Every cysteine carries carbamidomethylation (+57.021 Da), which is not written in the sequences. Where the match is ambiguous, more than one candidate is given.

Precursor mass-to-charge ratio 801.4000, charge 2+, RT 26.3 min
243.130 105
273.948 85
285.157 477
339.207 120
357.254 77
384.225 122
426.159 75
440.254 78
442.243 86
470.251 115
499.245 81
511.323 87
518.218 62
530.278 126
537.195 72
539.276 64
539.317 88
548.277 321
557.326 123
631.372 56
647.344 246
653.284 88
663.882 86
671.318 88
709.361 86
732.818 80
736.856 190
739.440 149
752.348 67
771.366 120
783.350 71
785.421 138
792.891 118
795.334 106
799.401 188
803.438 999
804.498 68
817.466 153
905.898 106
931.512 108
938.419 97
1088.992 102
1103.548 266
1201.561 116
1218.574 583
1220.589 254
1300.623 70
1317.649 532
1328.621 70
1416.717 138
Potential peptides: {"GQVVDGDNGIVYTHK": 0.99}
Mods: none
Explained intensity: 46%
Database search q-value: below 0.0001
Stretches of unproven order: G1-Q2, G6-D7, G9-I10, Y12-K15
Ion assignments:
243.130 105 none
273.948 85 none
285.157 477 b3
339.207 120 none
357.254 77 none
384.225 122 b4
426.159 75 none
440.254 78 none
442.243 86 none
470.251 115 none
499.245 81 b5
511.323 87 none
518.218 62 none
530.278 126 y4-H2O
537.195 72 none
539.276 64 none
539.317 88 none
548.277 321 y4
557.326 123 none
631.372 56 none
647.344 246 y5
653.284 88 b7-H2O
663.882 86 none
671.318 88 none
709.361 86 none
732.818 80 none
736.856 190 none
739.440 149 none
752.348 67 none
771.366 120 none
783.350 71 none
785.421 138 none
792.891 118 p-NH3++
795.334 106 none
799.401 188 none
803.438 999 none
804.498 68 none
817.466 153 y7
905.898 106 none
931.512 108 y8
938.419 97 b10-NH3
1088.992 102 none
1103.548 266 y10
1201.561 116 y11-NH3
1218.574 583 y11
1220.589 254 none
1300.623 70 b13-H2O
1317.649 532 y12
1328.621 70 none
1416.717 138 y13

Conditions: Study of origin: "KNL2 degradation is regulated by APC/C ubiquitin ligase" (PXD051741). Sampled organism(s): Arabidopsis thaliana. Proteolytic enzyme: trypsin. MS instrument: maXis.